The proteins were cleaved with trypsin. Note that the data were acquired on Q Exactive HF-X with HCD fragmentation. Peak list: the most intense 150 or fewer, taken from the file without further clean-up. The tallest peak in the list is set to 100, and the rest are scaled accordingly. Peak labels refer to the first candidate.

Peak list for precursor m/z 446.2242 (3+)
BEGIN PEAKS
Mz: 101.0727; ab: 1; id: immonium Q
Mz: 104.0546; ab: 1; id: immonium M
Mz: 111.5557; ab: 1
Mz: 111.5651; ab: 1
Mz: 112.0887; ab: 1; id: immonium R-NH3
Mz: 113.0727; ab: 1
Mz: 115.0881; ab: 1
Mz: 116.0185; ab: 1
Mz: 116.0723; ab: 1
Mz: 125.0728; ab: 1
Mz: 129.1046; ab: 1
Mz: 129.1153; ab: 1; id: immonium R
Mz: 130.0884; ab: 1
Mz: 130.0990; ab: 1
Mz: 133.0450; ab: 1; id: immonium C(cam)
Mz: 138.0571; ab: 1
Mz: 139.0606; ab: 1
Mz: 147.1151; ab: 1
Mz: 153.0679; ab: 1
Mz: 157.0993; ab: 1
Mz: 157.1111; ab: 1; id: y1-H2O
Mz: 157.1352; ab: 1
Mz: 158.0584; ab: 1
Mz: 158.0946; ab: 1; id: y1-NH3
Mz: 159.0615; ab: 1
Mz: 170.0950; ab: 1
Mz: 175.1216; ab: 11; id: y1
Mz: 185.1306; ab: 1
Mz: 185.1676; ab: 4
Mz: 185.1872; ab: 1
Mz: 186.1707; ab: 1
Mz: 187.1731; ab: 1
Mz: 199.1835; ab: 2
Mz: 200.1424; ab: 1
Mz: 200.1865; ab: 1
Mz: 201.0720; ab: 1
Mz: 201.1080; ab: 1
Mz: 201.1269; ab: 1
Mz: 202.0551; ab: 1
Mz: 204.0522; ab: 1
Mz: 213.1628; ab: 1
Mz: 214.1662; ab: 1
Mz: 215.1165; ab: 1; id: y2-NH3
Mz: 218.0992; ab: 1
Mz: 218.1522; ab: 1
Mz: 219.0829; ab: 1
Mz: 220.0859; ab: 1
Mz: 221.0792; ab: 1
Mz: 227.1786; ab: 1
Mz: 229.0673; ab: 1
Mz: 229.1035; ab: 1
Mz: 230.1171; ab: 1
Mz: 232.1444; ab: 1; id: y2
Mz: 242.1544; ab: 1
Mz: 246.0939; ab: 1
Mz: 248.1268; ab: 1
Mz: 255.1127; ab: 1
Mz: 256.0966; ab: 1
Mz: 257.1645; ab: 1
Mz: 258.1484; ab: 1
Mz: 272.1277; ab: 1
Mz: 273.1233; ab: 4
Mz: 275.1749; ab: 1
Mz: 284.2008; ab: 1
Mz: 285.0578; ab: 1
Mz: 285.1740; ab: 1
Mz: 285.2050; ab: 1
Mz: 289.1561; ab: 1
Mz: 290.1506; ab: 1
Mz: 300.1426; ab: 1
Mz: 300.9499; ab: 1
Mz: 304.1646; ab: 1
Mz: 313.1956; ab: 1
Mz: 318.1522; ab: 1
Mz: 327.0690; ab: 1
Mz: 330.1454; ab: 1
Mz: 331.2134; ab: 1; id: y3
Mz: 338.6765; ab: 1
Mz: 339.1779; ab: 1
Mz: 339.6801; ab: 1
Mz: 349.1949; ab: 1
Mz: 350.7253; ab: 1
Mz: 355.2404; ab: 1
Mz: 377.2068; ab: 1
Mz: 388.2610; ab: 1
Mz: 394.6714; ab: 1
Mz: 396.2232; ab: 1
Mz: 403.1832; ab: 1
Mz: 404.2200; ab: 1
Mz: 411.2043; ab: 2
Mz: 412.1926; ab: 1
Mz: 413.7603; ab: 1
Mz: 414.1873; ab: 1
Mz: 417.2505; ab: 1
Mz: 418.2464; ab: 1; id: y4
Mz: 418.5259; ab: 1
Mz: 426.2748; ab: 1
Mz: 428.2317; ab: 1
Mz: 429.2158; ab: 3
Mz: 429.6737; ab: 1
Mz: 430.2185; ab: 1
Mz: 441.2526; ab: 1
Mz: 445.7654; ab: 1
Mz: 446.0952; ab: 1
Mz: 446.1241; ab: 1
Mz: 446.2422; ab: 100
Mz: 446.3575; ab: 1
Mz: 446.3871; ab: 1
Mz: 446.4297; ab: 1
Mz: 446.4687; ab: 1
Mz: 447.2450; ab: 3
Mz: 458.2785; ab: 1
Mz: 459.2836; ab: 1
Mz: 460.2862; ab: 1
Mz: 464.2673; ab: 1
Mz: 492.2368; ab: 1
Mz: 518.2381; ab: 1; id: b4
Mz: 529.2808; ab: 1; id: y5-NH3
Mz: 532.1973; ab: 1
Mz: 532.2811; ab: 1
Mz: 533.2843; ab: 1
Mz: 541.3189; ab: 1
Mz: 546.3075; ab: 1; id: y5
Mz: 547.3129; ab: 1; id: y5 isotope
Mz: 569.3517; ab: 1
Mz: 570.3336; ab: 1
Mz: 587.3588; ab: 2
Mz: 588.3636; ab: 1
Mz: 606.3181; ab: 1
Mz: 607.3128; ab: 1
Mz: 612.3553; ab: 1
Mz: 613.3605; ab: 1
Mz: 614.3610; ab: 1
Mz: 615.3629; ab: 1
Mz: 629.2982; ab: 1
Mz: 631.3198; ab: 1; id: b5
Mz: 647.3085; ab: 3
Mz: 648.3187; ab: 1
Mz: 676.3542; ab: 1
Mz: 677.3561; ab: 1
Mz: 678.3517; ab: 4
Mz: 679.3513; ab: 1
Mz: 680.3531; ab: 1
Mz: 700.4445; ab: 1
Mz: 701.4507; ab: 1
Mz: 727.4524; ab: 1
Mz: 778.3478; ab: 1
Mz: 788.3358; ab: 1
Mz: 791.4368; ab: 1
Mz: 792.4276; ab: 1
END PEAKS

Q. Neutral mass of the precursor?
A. Using (m/z − 1.00728) × 3, the mass is 1335.651 Da.

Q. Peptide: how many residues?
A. The peptide has 11 residues.

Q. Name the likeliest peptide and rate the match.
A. KMEELC[Carbamidomethyl]QSVGR [almost certain, 99%]